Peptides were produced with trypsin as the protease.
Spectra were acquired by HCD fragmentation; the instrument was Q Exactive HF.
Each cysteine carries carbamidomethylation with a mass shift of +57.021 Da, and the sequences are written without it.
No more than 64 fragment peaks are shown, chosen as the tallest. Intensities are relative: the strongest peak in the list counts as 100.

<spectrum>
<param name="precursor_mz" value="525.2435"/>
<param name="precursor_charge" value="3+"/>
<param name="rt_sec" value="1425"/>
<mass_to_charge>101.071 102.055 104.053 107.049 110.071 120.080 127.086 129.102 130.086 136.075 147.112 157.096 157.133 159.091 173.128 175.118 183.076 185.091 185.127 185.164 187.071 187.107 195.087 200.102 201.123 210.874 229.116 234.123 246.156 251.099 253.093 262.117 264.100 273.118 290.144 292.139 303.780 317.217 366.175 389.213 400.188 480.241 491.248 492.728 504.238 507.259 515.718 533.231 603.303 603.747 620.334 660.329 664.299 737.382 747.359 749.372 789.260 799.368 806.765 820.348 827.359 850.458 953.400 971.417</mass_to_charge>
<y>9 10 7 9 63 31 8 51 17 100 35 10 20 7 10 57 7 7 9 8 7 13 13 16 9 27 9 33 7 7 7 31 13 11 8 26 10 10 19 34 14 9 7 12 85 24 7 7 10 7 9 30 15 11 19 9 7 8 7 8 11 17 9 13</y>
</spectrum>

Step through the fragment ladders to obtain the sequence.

The neutral mass is 1572.709 Da for the 3+ precursor at m/z 525.2435.

Reading from the C-terminal end, the y series starts at water plus a proton (19.018):
y1 175.118: +156.100 = R
y2 290.144: +115.026 = D
y3 389.213: +99.069 = V
y4 504.238: +115.025 = D
y5 603.303: +99.065 = V
y6 660.329: +57.026 = G
y7 747.359: +87.030 = S
Going from the last y ion to the whole peptide (MH+): 826.36 = a gap that this step does not resolve

The b series goes from the N-terminus, and its starting value is a proton (1.007):
b2 229.116: +228.109 = perhaps D + L/I, or E + V, or M + P (order unknown)
b3 366.175: +137.059 = H
b ion 664.299: +298.124 = a gap that this step does not resolve
b ion 827.359: +163.060 = Y
b ion 971.417: +144.058 = perhaps G + S (order unknown)

Partial sequence: [gap 228.109]H[gap 298.124]YSGVDVDR.

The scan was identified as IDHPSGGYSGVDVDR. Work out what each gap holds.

Gap 228.109 -> ID (228.111)
Gap 298.124 -> PSGG (298.128)
Its calculated mass is 1572.717 Da, and the precursor gives 1572.709.

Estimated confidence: confident, 99%
Fragment ions:
immonium H: 110.071
int GV-CO: 129.102
immonium Y: 136.075
int GV: 157.096
y1: 175.118
int PS: 185.091
a2: 201.123
b2: 229.116
int YS: 251.099
int DH: 253.093
y2-NH3: 273.118
y2: 290.144
b3: 366.175
y3: 389.213
y4: 504.238
y5: 603.303
y6: 660.329
b7: 664.299
y7: 747.359
a8: 799.368
b8: 827.359
b10-H2O: 953.400
b10: 971.417